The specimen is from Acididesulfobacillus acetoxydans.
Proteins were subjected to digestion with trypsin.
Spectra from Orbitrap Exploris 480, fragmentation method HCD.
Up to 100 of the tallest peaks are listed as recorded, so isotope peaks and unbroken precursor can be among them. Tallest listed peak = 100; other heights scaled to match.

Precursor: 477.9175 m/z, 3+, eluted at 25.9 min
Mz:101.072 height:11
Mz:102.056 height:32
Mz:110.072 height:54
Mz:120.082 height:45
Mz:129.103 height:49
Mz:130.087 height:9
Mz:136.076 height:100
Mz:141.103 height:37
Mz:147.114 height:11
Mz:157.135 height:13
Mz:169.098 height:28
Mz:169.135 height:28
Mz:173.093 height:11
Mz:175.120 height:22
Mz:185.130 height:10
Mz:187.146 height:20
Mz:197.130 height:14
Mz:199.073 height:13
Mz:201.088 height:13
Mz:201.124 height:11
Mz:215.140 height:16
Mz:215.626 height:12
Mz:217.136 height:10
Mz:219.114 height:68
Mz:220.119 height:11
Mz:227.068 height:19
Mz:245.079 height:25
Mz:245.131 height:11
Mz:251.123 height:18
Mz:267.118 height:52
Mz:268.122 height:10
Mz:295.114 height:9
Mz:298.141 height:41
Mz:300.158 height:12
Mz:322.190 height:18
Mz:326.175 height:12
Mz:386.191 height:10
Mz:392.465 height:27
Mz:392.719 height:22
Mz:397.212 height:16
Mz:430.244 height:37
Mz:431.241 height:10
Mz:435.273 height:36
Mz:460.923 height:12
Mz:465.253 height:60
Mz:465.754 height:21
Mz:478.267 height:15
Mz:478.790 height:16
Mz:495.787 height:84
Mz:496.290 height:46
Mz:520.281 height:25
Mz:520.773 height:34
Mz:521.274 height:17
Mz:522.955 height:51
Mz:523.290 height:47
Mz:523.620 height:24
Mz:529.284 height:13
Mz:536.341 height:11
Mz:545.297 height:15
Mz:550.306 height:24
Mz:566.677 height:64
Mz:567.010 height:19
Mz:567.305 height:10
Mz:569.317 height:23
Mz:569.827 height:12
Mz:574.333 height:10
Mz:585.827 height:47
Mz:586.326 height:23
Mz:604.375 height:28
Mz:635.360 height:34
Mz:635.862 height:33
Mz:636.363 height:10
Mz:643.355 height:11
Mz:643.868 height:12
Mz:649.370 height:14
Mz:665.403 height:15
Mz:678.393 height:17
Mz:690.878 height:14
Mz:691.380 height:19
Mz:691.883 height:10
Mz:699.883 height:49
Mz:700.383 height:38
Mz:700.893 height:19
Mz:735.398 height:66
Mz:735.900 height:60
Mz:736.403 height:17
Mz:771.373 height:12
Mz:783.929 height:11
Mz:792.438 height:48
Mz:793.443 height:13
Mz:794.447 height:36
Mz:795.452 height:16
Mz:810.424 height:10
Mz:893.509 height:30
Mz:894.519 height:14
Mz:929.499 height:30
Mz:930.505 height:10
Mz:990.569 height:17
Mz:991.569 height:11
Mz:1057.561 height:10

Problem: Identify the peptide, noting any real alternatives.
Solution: YMFPVEYKINK
Certainty: confident, 99%

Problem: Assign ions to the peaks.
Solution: 147.114 = y1+; 665.403 = y5+; 794.447 = y6+; 893.509 = y7+; 990.569 = y8+; 495.787 = y8++; 295.114 = b2+; 129.103 = y1-H2O+; 130.087 = y1-NH3+; 267.118 = a2+; 326.175 = int. PVE; 520.281 = int. VEYK; 102.056 = Imm-E; 120.082 = Imm-F; 136.076 = Imm-Y; 268.122 = a2+ 13C; 496.290 = y8++ 13C; 795.452 = y6+ 13C; 894.519 = y7+ 13C; 991.569 = y8+ 13C